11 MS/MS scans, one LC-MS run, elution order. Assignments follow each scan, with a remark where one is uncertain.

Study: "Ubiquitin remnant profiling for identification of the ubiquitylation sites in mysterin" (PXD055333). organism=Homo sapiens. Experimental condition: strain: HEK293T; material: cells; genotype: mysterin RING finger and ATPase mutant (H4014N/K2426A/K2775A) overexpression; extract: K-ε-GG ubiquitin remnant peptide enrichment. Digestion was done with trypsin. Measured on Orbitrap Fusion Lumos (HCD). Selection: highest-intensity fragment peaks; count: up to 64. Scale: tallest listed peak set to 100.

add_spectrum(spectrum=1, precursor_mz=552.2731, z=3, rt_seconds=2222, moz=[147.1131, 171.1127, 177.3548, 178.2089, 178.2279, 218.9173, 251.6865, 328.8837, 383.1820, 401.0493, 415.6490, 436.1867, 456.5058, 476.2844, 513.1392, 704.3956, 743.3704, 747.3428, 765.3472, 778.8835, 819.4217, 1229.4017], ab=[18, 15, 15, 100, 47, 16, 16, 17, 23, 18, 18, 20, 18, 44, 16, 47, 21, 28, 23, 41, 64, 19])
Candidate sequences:
  KSNFSNSADDIK[+114.0429]SK, fairly confident, 85%
  KSNFSNSADDIKSK[+114.0429], doubtful, 5%
Measured neutral mass: 1653.797 Da
Assignments (top candidate): 819.4217 y6, 704.3956 y5, 476.2844 y3, 747.3428 b7-H2O, 765.3472 b7, 383.1820 b7++, 436.1867 internal-SNFS, 147.1131 y1

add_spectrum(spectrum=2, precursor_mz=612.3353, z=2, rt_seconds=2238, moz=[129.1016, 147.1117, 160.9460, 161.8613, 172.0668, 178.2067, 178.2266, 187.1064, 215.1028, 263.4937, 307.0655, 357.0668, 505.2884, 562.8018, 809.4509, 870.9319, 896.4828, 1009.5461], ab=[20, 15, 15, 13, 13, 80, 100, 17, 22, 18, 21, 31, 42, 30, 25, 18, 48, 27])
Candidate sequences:
  VDLSEK[+114.0429]YKK, tentative, 55%
  VDLSEKYK[+114.0429]K, tentative, 45%
Measured neutral mass: 1222.656 Da
Assignments (top candidate): 896.4828 y6, 505.2884 y7++, 562.8018 y8++, 809.4509 y5, 215.1028 b2, 129.1016 y1-H2O, 187.1064 a2, 147.1117 y1

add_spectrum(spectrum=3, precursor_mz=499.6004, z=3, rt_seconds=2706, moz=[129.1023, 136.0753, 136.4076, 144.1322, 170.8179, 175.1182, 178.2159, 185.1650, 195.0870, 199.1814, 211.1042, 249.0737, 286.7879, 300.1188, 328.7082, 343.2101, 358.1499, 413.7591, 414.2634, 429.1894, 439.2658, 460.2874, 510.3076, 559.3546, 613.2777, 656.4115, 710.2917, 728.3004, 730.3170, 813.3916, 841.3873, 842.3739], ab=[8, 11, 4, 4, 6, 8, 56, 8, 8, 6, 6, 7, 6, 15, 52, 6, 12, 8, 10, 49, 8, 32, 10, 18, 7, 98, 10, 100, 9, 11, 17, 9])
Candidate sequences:
  HGYAPSDLPVK[+114.0429]AK, fairly confident, 95%
  HGYAPSDLPVKAK[+114.0429], doubtful, 5%
Measured neutral mass: 1495.779 Da
Assignments (top candidate): 728.3004 b7, 656.4115 y5, 328.7082 y5++, 429.1894 b4, 460.2874 y3, 559.3546 y4, 841.3873 b8, 300.1188 internal-PSD, 358.1499 b3, 136.0753 imm(Y), 813.3916 a8, 710.2917 b7-H2O, 510.3076 internal-PVK[+114.0429]A, 129.1023 y1-H2O, 195.0870 b2, 439.2658 internal-PVK[+114.0429], 613.2777 b6

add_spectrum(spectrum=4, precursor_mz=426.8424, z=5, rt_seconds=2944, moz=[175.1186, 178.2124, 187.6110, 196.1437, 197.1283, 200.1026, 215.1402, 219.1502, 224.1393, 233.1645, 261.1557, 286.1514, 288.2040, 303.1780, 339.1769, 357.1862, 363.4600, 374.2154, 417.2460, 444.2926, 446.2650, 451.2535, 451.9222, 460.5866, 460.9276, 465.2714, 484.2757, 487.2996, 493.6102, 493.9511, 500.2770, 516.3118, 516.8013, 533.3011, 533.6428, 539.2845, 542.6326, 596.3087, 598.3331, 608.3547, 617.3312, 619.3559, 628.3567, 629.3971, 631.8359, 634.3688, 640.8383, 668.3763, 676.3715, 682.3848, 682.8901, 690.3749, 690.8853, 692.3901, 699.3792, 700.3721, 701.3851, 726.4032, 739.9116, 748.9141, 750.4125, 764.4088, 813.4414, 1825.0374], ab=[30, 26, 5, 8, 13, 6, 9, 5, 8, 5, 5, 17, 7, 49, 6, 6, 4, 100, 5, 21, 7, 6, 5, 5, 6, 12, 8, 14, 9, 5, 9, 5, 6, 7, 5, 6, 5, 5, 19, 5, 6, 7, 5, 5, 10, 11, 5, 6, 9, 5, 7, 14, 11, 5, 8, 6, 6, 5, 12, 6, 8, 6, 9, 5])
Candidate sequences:
  ELEK[+114.0429]KFSGKHVVFIAQR, tentative, 40%
  ELEKKFSGK[+114.0429]HVVFIAQR, doubtful, 30%
  ELEKK[+114.0429]FSGKHVVFIAQR, doubtful, 20%
Measured neutral mass: 2129.176 Da
Assignments (top candidate): 374.2154 y3, 303.1780 y2, 175.1186 y1, 286.1514 y2-NH3, 487.2996 y4, 690.3749 b11-H2O++, 739.9116 b12-H2O++, 634.3688 y5, 215.1402 a2, 813.4414 b13-H2O++, 699.3792 b11++, 533.3011 parent++++, 200.1026 internal-AQ, 357.1862 y3-NH3, 748.9141 b12++, 187.6110 y3++, 640.8383 b10-H2O++, 596.3087 b4-H2O

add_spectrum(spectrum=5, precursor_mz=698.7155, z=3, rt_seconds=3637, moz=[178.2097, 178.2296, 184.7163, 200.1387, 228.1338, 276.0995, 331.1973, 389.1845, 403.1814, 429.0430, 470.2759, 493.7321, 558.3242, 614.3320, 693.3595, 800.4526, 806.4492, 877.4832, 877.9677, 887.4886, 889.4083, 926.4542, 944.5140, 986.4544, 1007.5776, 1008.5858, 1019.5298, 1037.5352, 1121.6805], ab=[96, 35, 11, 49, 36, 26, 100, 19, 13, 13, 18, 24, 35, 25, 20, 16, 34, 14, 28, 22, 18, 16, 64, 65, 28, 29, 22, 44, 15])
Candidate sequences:
  NLLHSLQSSGIGSK[+114.0429]AGVPSK, fairly confident, 90%
Measured neutral mass: 2093.125 Da
Assignments: 331.1973 y3, 944.5140 y9, 200.1387 a2, 1037.5352 b10, 228.1338 b2, 558.3242 y6, 806.4492 b7, 1019.5298 b10-H2O, 887.4886 y8

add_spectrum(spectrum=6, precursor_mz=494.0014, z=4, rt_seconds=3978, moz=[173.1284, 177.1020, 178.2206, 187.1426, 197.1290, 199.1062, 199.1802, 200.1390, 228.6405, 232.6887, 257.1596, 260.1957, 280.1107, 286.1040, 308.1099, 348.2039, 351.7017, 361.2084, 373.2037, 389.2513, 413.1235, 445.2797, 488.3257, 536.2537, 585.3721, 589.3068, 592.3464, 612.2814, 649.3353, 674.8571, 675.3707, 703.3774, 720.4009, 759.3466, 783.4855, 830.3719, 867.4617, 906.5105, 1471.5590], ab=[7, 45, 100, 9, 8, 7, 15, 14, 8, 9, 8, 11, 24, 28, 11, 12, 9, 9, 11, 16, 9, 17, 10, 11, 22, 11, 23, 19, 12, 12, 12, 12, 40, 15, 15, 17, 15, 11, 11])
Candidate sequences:
  GFC[+57.0215]FITFKEEEPVK[+114.0429]K, leaning, 80%
  GFC[+57.0215]FITFKEEEPVKK[+114.0429], doubtful, 5%
Measured neutral mass: 1971.976 Da
Assignments (top candidate): 177.1020 a2, 585.3721 y4, 389.2513 y2, 674.8571 y10++, 488.3257 y3

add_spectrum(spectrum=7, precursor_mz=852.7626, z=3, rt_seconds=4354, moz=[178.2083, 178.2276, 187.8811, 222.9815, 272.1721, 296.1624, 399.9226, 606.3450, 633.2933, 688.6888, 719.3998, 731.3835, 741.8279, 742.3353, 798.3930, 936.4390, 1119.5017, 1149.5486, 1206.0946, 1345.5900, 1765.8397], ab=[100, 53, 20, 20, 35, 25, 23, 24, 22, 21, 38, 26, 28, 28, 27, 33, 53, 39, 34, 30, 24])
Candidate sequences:
  [-17.0265]-QALAEHEDELPEHFK[+114.0429]PSQLIK, tentative, 50%
  [-17.0265]-QALAEHEDELPEHFKPSQLIK[+114.0429], tentative, 40%
Measured neutral mass: 2555.266 Da
Assignments (top candidate): 1119.5017 b10, 719.3998 y11++, 936.4390 b15++, 1345.5900 b12, 742.3353 b13++ 13C, 741.8279 b13++, 296.1624 b3, 606.3450 y9++, 633.2933 b6

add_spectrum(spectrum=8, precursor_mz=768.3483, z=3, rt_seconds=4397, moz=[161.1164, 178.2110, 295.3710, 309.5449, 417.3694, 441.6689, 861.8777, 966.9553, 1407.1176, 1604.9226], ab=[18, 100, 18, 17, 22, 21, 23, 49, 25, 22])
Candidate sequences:
  [-17.0265]-QVC[+57.0215]PLDNREWEFQK[+114.0429]YGH, tentative, 60%
  other, tentative, 40%
Measured neutral mass: 2302.023 Da
Assignments: 966.9553 y14++, 861.8777 y12++

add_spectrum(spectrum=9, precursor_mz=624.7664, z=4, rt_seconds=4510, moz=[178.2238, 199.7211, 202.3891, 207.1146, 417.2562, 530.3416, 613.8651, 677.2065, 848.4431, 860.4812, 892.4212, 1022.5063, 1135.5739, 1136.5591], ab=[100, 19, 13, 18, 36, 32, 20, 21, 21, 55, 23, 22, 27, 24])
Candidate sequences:
  SPC[+57.0215]GDC[+57.0215]EGFDVHIMDDMIK[+114.0429]R, tentative, 60%
  other, tentative, 40%
Measured neutral mass: 2495.036 Da
Assignments: 417.2562 y2, 530.3416 y3, 1135.5739 y8, 677.2065 b6

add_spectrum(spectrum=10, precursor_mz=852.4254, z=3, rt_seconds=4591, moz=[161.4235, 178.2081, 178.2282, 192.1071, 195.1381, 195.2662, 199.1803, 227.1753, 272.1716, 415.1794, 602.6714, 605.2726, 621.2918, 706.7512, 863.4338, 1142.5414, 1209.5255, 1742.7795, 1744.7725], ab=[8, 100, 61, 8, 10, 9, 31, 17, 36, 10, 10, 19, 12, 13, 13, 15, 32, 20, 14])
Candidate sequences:
  LLSGLSK[+114.0429]PVSSYPNTFEWQC[+57.0215]K, tentative, 60%
  other, tentative, 40%
Measured neutral mass: 2554.254 Da
Assignments: 1209.5255 y9, 199.1803 a2, 1742.7795 y14, 605.2726 y9++, 227.1753 b2

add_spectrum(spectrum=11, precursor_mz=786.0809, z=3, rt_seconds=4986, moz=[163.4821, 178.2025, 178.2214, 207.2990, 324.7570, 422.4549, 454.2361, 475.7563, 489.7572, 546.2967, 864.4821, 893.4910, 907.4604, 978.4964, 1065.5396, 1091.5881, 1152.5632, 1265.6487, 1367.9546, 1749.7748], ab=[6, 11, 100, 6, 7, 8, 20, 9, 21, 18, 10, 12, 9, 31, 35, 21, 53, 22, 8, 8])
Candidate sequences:
  ERNPPLAEALLSGDLEK[+114.0429]FSR, fairly confident, 90%
Measured neutral mass: 2355.221 Da
Assignments: 1152.5632 y9, 1065.5396 y8, 978.4964 b9, 1265.6487 y10, 489.7572 b9++, 1091.5881 b10, 454.2361 b8++, 546.2967 b10++, 893.4910 y6, 907.4604 b8